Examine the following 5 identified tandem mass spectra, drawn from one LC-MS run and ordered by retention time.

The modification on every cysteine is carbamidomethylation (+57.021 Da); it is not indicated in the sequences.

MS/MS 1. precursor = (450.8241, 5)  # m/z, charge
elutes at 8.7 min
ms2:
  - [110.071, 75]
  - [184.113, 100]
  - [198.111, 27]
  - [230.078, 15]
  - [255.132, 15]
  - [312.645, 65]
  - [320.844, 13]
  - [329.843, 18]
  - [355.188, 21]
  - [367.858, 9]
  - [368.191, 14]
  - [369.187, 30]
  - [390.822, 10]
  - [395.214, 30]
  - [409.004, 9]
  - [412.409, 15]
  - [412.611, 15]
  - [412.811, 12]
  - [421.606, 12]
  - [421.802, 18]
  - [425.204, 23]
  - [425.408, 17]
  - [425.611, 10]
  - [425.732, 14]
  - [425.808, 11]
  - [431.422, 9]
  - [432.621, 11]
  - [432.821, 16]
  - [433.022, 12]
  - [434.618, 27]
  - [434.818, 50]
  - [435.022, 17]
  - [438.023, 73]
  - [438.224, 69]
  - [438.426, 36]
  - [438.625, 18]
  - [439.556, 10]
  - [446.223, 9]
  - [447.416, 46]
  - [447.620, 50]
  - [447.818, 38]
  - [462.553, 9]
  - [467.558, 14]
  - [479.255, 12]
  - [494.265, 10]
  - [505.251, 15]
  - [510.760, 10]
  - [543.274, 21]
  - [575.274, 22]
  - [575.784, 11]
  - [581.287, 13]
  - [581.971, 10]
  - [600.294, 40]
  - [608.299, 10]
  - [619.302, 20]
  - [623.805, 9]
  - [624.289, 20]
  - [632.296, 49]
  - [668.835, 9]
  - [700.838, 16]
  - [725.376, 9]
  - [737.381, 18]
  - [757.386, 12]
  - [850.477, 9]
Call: RTHNDIIHNENM[Oxidation]RQGRDK (90%)
Observed mass: 2249.084 Da
Annotated peaks: imm. H 110.071, precursor-64(5+) 438.023, precursor-64(5+) 13C 438.224, b5(2+) 312.645, precursor-17(5+) 13C 447.620, y10(2+) 632.296, precursor-17(5+) 447.416, precursor-17(5+) 13C2 447.818, precursor-64(5+) 13C2 438.426, b3 395.214, b6(2+) 369.187, b3(2+) 198.111, y9(2+) 575.274, b5 624.289, y15(3+) 619.302, b6 737.381, b8(3+) 329.843, precursor-64(5+) 13C3 438.625, y11(2+) 700.838, y12(3+) 505.251, b4(2+) 255.132, y11(3+) 467.558, b7(2+) 425.732, y14(3+) 581.287, b8(2+) 494.265, y8(2+) 510.760, b9(3+) 367.858, y11-64(2+) 668.835

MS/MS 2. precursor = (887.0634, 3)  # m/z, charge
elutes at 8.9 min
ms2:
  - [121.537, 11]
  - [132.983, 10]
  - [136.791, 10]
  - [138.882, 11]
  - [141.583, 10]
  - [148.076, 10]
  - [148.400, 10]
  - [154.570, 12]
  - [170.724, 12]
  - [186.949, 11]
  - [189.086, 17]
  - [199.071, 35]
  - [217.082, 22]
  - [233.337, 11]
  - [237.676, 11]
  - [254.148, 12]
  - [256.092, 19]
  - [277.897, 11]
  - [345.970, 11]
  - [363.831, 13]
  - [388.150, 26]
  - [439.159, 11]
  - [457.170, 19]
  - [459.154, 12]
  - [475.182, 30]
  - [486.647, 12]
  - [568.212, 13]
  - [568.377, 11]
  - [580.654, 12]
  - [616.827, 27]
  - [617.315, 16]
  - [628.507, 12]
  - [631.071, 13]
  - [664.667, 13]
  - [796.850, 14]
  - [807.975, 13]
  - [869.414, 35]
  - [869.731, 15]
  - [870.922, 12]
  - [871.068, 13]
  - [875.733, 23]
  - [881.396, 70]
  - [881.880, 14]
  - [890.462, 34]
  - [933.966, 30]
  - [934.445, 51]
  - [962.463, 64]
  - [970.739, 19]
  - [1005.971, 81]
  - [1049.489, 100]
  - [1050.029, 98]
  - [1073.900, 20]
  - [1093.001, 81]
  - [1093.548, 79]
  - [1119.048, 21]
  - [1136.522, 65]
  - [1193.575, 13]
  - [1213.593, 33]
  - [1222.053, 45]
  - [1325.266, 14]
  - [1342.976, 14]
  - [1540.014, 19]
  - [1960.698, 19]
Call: [Acetyl]-SSGNSSSSGSGSGSTSAGSSSPGARRETK (90%)
Observed mass: 2658.168 Da
Annotated peaks: y23(2+) 1049.489, y24(2+) 1093.001, y22(2+) 1005.971, precursor-17(3+) 881.396, y25(2+) 1136.522, y21(2+) 962.463, y27(2+) 1222.053, b2-18 199.071, b5 475.182, y20(2+) 933.966, y12(2+) 616.827, b4 388.150, b2 217.082, b3-18 256.092, b5-18 457.170, a2 189.086

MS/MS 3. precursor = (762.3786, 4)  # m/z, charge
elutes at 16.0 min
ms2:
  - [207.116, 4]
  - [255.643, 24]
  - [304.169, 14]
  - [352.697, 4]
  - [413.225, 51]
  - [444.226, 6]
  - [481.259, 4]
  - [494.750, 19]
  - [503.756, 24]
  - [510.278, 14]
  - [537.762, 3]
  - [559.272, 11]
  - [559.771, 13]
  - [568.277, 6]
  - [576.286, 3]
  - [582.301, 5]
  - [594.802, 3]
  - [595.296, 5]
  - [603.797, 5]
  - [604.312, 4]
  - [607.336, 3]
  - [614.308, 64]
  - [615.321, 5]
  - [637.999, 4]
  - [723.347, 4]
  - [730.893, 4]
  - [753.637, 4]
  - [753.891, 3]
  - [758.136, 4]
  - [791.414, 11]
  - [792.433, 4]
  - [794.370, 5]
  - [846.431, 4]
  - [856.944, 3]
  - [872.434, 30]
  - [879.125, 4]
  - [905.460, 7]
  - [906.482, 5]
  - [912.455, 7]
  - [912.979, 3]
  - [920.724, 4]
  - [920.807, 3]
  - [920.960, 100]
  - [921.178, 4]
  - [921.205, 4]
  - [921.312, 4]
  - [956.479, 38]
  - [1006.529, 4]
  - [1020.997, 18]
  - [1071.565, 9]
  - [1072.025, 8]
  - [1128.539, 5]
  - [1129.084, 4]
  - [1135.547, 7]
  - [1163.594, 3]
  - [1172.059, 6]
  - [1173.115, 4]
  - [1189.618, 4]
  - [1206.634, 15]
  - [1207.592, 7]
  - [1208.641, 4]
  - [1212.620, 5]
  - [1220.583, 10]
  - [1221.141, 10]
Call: RNAAPPPSNTEAPPGETRTEAGAETRSPGK (90%)
Observed mass: 3045.485 Da
Annotated peaks: y18(2+) 920.960, y18(3+) 614.308, b4 413.225, y19(2+) 956.479, y17(2+) 872.434, b10(2+) 503.756, b5(2+) 255.643, b10-18(2+) 494.750, y20(2+) 1020.997, b6(2+) 304.169, b5 510.278, b11-18(2+) 13C 559.771, b11-18(2+) 559.272, b8 791.414, y24(2+) 1220.583, b9 905.460, b11 1135.547, y23(2+) 1172.059, b11(2+) 568.277, b9-18(2+) 444.226, y22(2+) 1128.539, b12(2+) 603.797, b4(2+) 207.116, b7(2+) 352.697, y29(4+) 723.347, b6 607.336

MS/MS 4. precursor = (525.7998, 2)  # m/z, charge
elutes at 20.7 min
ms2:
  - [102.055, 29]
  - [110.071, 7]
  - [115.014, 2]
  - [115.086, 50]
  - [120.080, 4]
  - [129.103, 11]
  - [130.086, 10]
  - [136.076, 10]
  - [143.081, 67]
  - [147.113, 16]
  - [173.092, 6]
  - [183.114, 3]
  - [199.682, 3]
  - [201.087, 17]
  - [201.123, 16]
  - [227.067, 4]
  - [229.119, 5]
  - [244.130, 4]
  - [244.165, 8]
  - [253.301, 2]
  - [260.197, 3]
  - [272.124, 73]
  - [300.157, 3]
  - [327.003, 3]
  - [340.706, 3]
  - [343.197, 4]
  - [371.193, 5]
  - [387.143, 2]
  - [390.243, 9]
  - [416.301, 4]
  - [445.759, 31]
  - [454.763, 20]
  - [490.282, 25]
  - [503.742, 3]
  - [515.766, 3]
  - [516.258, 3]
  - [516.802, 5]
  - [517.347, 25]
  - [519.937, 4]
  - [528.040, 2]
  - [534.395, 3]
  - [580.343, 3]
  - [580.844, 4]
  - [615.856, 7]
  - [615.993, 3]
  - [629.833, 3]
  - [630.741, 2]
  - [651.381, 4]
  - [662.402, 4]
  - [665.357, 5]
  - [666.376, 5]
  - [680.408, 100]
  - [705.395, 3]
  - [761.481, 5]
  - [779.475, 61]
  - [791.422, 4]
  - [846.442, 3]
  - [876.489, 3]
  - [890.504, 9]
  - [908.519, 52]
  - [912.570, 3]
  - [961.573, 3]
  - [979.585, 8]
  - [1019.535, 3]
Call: AAEVYTRLK (99%)
Observed mass: 1049.585 Da
Annotated peaks: y5 680.408, b3 272.124, b2 143.081, y6 779.475, y7 908.519, a2 115.086, y7-18(2+) 445.759, imm. E 102.055, y8(2+) 490.282, y4 517.347, y7(2+) 454.763, AE internal 201.087, EV-28 internal 201.123, y1 147.113, y1-18 129.103, y1-17 130.086, imm. Y 136.076, y7-18 890.504, y6(2+) 390.243, AE-28 internal 173.092, EV internal 229.119, b4 371.193, a3 244.130, a4 343.197, y3 416.301, y5-18 662.402, AEV internal 300.157, y2 260.197, y5(2+) 340.706

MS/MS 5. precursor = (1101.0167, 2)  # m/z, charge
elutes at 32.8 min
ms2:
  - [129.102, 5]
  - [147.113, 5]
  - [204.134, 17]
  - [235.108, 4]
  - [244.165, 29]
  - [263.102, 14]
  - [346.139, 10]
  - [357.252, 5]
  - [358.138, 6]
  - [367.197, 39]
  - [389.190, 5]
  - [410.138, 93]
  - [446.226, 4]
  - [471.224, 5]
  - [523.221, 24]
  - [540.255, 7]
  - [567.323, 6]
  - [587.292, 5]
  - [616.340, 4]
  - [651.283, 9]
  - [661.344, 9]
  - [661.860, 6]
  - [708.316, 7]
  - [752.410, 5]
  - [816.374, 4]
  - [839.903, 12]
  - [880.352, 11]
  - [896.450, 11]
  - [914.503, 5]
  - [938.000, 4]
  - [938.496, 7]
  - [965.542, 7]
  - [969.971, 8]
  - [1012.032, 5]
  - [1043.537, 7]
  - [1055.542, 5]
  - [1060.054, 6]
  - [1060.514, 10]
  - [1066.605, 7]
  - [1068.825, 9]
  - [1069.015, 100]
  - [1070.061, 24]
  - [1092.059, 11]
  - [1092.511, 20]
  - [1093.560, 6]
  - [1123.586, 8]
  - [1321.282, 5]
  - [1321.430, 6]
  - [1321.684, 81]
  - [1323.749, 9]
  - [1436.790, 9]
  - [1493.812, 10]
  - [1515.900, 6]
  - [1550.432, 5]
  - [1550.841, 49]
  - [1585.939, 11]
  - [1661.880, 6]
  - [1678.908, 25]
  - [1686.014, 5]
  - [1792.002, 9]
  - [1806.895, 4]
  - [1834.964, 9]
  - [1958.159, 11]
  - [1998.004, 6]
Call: DFM[Oxidation]IQGGDPTGTGRGGASIYGK (99%)
Observed mass: 2200.019 Da
Annotated peaks: precursor-64(2+) 1069.015, b3 410.138, y14 1321.684, y3 367.197, b4 523.221, precursor-17(2+) 1092.511, y2 204.134, b2 263.102, y18(2+) 839.903, y19(2+) 896.450, b8 880.352, b3-64 346.139, b5 651.283, y14(2+) 661.344, y20(2+) 969.971, y12 1123.586, QGGD internal 358.138, y1-18 129.102, y1 147.113, a2 235.108

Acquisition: Organism of origin: Homo sapiens. The peptides result from digestion with trypsin. The fragments were produced by HCD.